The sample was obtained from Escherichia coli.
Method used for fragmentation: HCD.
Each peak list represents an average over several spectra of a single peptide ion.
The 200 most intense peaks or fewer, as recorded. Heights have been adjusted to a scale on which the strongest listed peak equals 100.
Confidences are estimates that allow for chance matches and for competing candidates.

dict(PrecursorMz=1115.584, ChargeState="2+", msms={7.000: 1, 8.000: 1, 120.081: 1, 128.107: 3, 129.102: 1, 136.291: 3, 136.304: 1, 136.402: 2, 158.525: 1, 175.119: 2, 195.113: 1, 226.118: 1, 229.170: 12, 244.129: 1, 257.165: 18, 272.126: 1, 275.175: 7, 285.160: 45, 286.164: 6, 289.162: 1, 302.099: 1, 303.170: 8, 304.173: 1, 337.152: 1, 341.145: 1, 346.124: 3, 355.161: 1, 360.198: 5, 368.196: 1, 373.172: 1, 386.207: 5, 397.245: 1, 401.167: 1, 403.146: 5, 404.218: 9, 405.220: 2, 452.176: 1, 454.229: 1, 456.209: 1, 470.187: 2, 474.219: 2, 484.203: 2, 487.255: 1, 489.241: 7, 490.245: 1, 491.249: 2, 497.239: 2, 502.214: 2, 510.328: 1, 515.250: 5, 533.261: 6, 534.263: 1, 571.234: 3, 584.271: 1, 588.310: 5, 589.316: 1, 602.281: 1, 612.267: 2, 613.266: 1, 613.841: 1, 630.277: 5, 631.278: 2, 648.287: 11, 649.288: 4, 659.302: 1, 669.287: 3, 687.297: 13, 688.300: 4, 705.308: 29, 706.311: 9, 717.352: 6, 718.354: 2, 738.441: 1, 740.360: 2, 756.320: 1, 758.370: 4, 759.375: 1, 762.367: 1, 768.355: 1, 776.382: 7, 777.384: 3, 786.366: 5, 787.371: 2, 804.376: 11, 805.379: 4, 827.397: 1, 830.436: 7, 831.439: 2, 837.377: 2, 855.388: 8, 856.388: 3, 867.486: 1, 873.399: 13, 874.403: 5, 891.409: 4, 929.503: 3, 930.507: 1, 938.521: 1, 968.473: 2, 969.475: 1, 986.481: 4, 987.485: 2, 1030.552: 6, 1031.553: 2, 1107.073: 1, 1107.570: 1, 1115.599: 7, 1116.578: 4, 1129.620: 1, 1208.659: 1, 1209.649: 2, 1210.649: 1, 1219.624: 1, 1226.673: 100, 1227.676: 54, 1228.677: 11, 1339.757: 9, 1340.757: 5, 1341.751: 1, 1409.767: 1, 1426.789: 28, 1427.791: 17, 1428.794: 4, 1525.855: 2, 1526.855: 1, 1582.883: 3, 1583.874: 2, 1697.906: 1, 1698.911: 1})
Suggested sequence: (ac)-IFTEDGVSIPVTVIEVEANR
Conf.: 99%
Competing matches: none
Formula: C99H160N24O34
Calculated monoisotopic mass: 2229.1529 Da
Bond coverage: 18 of 19
Protein match: Large ribosomal subunit protein uL3 (rplC, P60438)
Protein's organism: Escherichia coli
Annotated peaks: 120.081 = immonium F | 128.107 = a1 | 175.119 = y1 | 226.118 = int(GVS-18) | 244.129 = int(GVS) | 272.126 = int(DGV) | 275.175 = a2 | 285.160 = b2-18 | 286.164 = b2-18 M+1 | 289.162 = y2 | 302.099 = int(EDG) | 303.170 = b2 | 304.173 = b2 M+1 | 346.124 = int(TED) | 360.198 = y3 | 386.207 = b3-18 | 397.245 = int(VSIP) | 401.167 = int(EDGV) | 403.146 = int(TEDG) | 404.218 = b3 | 405.220 = b3 M+1 | 489.241 = y4 | 490.245 = y4 M+1 | 510.328 = int(PVTVI) | 515.250 = b4-18 | 533.261 = b4 | 534.263 = b4 M+1 | 588.310 = y5 | 589.316 = y5 M+1 | 613.841 = y11^2 | 630.277 = b5-18 | 631.278 = b5-18 M+1 | 648.287 = b5 | 649.288 = b5 M+1 | 687.297 = b6-18 | 688.300 = b6-18 M+1 | 705.308 = b6 | 706.311 = b6 M+1 | 717.352 = y6 | 718.354 = y6 M+1 | 776.382 = a7 | 777.384 = a7 M+1 | 786.366 = b7-18 | 787.371 = b7-18 M+1 | 804.376 = b7 | 805.379 = b7 M+1 | 830.436 = y7 | 831.439 = y7 M+1 | 873.399 = b8-18 | 874.403 = b8-18 M+1 | 891.409 = b8 | 929.503 = y8 | 930.507 = y8 M+1 | 986.481 = b9-18 | 987.485 = b9-18 M+1 | 1030.552 = y9 | 1031.553 = y9 M+1 | 1107.073 = precursor-17^2 | 1107.570 = precursor-17^2 M+1 | 1129.620 = y10 | 1208.659 = y11-18 | 1209.649 = y11-17 | 1210.649 = y11-17 M+1 | 1226.673 = y11 | 1227.676 = y11 M+1 | 1228.677 = y11 M+2 | 1339.757 = y12 | 1340.757 = y12 M+1 | 1341.751 = y12 M+2 | 1409.767 = y13-17 | 1426.789 = y13 | 1427.791 = y13 M+1 | 1428.794 = y13 M+2 | 1525.855 = y14 | 1526.855 = y14 M+1 | 1582.883 = y15 | 1583.874 = y15 M+1 | 1697.906 = y16 | 1698.911 = y16 M+1